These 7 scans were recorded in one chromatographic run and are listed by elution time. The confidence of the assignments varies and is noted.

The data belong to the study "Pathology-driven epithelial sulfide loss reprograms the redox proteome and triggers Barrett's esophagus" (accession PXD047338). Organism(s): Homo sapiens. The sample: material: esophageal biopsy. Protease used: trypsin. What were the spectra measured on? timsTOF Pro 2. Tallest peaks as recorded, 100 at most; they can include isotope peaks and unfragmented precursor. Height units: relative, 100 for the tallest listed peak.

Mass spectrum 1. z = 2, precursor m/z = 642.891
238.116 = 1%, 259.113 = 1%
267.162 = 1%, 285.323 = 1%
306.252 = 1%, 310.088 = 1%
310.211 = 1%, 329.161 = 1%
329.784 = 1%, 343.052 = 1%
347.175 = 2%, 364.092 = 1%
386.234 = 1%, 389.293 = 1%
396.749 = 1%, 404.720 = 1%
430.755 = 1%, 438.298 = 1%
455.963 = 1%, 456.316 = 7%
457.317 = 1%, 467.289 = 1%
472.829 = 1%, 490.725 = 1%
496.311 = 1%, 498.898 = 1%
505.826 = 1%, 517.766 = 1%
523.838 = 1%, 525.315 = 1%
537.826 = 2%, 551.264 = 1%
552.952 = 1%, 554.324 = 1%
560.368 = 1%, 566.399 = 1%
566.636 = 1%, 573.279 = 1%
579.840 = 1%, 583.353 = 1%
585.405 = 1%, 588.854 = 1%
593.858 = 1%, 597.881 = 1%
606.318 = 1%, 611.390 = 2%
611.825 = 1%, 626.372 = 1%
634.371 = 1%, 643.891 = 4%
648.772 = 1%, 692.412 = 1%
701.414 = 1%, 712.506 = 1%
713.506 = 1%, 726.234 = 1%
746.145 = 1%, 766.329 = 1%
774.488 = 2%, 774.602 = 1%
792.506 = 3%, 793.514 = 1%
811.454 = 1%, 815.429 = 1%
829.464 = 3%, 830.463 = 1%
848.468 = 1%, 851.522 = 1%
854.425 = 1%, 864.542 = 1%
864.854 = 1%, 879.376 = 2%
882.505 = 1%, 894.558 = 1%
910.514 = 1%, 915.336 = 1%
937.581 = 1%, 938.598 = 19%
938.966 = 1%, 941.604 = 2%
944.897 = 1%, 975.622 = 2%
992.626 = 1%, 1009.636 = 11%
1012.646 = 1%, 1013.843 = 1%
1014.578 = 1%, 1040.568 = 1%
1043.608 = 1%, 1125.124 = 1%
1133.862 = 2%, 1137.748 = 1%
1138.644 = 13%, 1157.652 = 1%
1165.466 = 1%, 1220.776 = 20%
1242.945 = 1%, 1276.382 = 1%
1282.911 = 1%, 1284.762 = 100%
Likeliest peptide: M[+15.9949]KAPEKKPLVK [probable]
PTMs: oxidation on M1; Chemical formula: C58H105N15O15S; Measured neutral mass: 1283.767 Da; Residues whose order the peaks leave open: P4-E5, P8-V10
Interpreted peaks: {"1284.76": "p", "938.60": "y8", "1138.64": "b10", "1009.64": "y9", "456.32": "y4", "829.46": "b7", "347.18": "b3", "634.37": "p-NH3 2+", "310.21": "int. PLV", "811.45": "b7-H2O", "992.63": "y9-NH3", "496.31": "y9-H2O 2+", "560.37": "y10-H2O 2+", "573.28": "b5", "329.16": "b3-H2O", "830.46": "b7 M+1", "1137.75": "y10", "259.11": "b2-NH3", "712.51": "y6", "457.32": "y4 M+1"}

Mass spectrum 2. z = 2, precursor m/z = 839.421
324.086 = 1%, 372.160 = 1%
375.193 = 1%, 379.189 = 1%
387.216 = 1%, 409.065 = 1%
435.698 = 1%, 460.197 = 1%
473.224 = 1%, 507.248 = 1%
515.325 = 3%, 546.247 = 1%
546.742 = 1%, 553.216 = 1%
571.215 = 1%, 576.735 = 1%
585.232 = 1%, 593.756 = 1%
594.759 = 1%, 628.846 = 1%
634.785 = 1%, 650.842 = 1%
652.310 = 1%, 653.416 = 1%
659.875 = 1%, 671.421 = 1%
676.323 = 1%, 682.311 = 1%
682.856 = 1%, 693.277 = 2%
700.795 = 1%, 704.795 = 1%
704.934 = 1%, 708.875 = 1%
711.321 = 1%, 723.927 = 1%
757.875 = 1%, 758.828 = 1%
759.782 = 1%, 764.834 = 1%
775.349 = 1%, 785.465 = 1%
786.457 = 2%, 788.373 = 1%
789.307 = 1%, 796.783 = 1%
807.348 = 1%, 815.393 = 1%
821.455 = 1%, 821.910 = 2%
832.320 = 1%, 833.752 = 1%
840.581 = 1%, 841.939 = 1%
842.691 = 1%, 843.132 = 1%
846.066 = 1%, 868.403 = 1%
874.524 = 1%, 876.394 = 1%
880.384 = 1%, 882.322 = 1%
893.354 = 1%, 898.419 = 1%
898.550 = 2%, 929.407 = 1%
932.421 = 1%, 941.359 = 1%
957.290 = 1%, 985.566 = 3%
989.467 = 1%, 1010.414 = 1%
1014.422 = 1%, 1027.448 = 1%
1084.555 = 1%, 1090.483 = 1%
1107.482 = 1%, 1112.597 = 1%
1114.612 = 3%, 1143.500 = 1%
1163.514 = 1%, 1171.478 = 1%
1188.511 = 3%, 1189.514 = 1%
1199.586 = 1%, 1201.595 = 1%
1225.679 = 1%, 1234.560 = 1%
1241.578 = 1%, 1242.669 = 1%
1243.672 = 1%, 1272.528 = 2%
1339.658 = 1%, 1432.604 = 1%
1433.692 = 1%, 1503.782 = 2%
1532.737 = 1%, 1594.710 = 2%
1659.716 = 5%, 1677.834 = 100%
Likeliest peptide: SSSSSQESLNRPLSAK [probable]
PTMs: none; Chemical formula: C67H116N22O28; Protein's organism: Homo sapiens; Measured neutral mass: 1676.827 Da; Residues whose order the peaks leave open: P12-K16
Interpreted peaks: {"1677.83": "p", "1114.61": "y10", "515.33": "y5", "985.57": "y9", "693.28": "b7", "1503.78": "y14", "898.55": "y8", "1163.51": "b11", "1243.67": "y11 M+1", "1242.67": "y11", "785.47": "y7", "671.42": "y6", "708.88": "y13 2+", "653.42": "y6-H2O"}

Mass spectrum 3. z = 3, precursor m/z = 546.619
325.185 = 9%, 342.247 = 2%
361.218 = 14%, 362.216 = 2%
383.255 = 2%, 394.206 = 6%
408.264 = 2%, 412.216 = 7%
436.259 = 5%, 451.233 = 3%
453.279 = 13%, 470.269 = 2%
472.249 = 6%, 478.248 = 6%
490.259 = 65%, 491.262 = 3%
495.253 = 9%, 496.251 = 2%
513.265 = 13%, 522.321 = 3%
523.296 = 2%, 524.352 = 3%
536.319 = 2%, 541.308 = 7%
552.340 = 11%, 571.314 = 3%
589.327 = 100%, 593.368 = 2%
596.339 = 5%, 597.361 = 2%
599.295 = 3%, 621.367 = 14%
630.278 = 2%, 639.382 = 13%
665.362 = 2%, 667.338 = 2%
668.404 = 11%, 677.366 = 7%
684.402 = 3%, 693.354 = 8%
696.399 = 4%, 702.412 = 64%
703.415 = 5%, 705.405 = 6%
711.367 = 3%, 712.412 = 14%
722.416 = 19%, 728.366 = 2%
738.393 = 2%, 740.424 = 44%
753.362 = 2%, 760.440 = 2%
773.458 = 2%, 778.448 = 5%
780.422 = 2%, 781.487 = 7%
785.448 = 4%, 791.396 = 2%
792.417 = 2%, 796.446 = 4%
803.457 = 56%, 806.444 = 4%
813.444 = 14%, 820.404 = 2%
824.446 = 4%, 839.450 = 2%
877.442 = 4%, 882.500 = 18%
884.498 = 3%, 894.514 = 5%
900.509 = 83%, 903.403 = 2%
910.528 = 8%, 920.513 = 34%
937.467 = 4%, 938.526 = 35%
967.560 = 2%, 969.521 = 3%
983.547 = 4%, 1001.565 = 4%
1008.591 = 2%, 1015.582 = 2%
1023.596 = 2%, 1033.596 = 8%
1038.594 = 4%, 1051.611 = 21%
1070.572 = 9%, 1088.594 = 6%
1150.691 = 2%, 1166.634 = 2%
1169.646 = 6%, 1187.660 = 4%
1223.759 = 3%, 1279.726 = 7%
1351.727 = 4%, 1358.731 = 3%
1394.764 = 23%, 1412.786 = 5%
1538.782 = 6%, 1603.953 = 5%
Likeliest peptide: VDAGEGAQELALLHSK [probable]
PTMs: none; Chemical formula: C70H116N20O25; Protein's organism: Homo sapiens; Measured neutral mass: 1636.835 Da; Residues whose order the peaks leave open: D2-E5, G6-A7, L12-K16
Interpreted peaks: {"668.40": "y6", "910.53": "y8", "781.49": "y7", "1538.78": "y15", "1038.59": "y9", "1166.63": "y11", "597.36": "y5"}
Probable co-eluting peptide: KVPQVSTPTLVEVSR (3+, m/z 547.31): y3 361.22, b4 453.28, y4 490.26, y5 589.33, b6 639.38, y6 702.41, b7 740.42, y7 803.46, y8 900.51, b9 938.53, b10 1051.61, y11 1187.66

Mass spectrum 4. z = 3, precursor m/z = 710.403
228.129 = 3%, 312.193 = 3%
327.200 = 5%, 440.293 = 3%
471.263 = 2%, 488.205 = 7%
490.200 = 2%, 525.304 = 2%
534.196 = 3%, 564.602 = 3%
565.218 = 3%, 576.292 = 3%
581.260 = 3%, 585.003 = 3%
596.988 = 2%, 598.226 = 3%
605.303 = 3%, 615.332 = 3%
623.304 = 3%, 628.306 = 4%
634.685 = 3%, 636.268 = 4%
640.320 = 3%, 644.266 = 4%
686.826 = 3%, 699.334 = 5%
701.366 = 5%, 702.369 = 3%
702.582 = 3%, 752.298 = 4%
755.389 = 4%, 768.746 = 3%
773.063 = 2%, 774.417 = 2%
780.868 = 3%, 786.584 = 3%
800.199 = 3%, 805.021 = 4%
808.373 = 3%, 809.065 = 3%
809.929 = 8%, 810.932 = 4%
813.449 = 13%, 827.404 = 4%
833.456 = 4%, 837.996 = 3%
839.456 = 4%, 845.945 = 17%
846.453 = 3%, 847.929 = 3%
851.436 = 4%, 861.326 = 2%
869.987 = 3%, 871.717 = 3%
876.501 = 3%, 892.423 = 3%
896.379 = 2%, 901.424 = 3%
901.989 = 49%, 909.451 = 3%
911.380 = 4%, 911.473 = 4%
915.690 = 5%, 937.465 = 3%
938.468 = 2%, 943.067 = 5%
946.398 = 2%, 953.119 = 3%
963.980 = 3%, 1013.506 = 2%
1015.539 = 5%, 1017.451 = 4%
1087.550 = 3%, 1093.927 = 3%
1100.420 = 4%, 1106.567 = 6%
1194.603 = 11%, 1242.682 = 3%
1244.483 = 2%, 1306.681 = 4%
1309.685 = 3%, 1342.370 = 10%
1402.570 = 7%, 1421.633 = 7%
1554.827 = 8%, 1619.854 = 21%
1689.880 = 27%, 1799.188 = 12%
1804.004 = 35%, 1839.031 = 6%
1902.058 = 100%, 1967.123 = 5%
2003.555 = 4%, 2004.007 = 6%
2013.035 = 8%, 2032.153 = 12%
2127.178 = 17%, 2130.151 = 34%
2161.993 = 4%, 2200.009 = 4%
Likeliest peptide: VQVLAAQLLSDM[+15.9949]KLQDGKR [probable]
PTMs: oxidation on M12; Chemical formula: C91H161N27O29S; Protein's organism: Homo sapiens; Measured neutral mass: 2128.187 Da; Residues whose order the peaks leave open: Q7-L8, L9-S10, D11-R19
Interpreted peaks: {"1902.06": "y17", "901.99": "y16 2+", "1689.88": "y15", "809.93": "y14 2+", "1106.57": "y9", "701.37": "y12-H2O 2+", "327.20": "b3", "1015.54": "y18 2+", "1306.68": "y11", "869.99": "y16-CH4SO 2+", "1242.68": "y11-CH4SO", "440.29": "b4", "634.69": "y17 3+", "774.42": "y13 2+"}

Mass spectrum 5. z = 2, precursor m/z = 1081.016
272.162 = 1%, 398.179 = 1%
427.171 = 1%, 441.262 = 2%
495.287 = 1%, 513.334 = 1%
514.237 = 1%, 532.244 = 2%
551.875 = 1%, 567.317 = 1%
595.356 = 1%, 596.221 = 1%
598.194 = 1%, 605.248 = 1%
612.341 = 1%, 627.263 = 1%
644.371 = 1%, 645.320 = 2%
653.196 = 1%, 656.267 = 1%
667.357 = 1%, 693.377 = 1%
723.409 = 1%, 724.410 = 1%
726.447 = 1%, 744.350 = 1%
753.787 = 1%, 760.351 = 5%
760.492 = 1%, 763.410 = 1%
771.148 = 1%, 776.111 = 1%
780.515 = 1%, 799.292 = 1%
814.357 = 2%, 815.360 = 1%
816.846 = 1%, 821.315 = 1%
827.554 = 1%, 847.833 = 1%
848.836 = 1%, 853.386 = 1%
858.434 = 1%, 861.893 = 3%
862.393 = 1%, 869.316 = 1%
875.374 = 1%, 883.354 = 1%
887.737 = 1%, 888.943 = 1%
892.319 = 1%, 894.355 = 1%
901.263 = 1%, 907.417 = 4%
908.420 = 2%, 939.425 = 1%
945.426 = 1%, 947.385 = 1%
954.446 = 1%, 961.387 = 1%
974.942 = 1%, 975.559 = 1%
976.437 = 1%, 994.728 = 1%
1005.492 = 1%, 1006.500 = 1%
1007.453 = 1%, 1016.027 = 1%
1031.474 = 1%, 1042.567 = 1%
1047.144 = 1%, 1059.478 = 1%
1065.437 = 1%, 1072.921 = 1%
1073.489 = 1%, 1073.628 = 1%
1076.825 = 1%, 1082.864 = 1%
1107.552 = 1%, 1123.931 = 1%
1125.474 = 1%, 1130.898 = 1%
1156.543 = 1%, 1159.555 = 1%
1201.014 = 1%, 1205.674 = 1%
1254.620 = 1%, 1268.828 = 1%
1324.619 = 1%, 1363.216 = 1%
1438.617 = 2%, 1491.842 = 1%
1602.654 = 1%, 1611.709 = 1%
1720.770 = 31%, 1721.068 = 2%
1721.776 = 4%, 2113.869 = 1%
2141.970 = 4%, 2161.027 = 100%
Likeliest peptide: VLDIPGQDSETVFDIQNDR [probable]
PTMs: none; Chemical formula: C92H145N25O35; Protein's organism: Homo sapiens; Measured neutral mass: 2160.017 Da; Residues whose order the peaks leave open: D3-I4, P5-Q7, D8-E10, Q16-R19
Interpreted peaks: {"2161.03": "p", "1720.77": "y15", "760.35": "y6", "907.42": "y7", "1721.78": "y15 M+1", "532.24": "y4", "645.32": "y5", "1438.62": "y12", "908.42": "y7 M+1", "441.26": "b4", "1006.50": "y8", "1254.62": "b12", "1107.55": "y9", "974.94": "y17 2+", "1031.47": "y18 2+", "723.41": "b7", "514.24": "y4-H2O"}

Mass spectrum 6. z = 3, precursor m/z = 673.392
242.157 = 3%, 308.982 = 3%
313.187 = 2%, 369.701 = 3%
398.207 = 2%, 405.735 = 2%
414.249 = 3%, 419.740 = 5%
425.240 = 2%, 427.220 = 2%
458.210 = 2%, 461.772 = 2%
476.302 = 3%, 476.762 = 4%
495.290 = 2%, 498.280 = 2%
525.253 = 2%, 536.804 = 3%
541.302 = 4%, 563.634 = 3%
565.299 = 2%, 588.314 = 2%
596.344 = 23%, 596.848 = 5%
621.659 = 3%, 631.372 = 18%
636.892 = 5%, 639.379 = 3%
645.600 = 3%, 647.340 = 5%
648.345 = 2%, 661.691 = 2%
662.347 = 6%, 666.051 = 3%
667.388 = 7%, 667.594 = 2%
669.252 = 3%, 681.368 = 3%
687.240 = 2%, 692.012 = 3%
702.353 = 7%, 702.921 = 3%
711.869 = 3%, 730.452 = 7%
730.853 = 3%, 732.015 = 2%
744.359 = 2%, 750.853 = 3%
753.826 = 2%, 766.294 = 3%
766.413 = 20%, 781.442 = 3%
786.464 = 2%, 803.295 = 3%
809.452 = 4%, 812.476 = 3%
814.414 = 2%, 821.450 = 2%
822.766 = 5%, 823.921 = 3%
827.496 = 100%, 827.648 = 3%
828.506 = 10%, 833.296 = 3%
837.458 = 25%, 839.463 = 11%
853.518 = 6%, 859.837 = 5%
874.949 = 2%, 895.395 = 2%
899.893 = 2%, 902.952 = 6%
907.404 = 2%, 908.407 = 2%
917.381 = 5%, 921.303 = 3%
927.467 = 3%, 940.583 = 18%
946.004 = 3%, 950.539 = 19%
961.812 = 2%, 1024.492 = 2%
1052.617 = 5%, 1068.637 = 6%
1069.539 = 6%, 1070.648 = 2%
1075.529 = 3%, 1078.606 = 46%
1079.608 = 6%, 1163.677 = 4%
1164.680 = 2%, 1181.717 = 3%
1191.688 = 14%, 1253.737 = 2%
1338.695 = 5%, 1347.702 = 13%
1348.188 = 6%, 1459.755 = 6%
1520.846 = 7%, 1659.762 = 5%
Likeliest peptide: ASAVSPANLPAVLLQPRWK [uncertain]
Measured neutral mass: 2017.154 Da
Interpreted peaks: {"827.50": "y6", "1078.61": "b12", "940.58": "y7", "1191.69": "b13", "828.51": "y6 M+1", "667.39": "p-H2O 3+", "1079.61": "b12 M+1", "414.25": "y6 2+", "405.74": "y6-NH3 2+", "398.21": "b5-H2O"}

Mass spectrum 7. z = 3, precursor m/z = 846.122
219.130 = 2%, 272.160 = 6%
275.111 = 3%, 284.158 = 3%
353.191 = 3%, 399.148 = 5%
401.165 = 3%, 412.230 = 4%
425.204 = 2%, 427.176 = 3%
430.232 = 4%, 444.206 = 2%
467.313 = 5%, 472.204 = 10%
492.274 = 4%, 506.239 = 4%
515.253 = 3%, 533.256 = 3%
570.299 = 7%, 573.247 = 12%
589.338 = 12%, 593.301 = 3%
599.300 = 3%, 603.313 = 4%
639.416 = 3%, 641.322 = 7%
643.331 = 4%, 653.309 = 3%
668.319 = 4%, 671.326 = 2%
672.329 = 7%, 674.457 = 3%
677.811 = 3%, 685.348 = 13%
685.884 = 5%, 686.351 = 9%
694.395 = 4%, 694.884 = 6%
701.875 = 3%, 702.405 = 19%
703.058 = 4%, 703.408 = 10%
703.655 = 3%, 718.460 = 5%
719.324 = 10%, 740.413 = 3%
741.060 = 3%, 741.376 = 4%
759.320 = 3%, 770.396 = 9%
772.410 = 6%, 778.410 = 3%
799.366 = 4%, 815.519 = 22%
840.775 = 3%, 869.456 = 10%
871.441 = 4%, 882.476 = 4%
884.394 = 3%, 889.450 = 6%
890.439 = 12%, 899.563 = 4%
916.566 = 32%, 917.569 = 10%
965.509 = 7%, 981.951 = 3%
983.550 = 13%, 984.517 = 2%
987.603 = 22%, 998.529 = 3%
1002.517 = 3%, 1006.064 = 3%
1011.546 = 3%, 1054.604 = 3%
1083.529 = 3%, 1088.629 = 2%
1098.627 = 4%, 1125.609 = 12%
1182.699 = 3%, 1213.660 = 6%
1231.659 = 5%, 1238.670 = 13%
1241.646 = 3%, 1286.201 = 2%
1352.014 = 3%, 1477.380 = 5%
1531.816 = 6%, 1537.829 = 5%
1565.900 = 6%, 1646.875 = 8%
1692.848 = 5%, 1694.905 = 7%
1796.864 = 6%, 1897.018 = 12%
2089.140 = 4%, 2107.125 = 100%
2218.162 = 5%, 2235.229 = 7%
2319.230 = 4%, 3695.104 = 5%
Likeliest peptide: SLTQPITTEEVVIAATLQASAHQK [probable]
PTMs: none; Chemical formula: C110H186N30O38; Protein's organism: Homo sapiens; Measured neutral mass: 2535.344 Da; Residues whose order the peaks leave open: S1-T3, P5-I6, E9-V12, L17-A19, S20-A21, H22-K24
Interpreted peaks: {"2107.13": "y20", "1238.67": "y12", "1897.02": "y18", "1125.61": "y11", "2235.23": "y21", "570.30": "y5", "965.51": "y9-H2O", "1694.91": "y16", "2218.16": "y21-NH3", "882.48": "y8", "430.23": "b4", "2319.23": "y22-NH3", "2089.14": "y20-H2O", "412.23": "y3", "492.27": "y9 2+", "1083.53": "b10-NH3", "284.16": "b3-H2O", "671.33": "int. PITTEE"}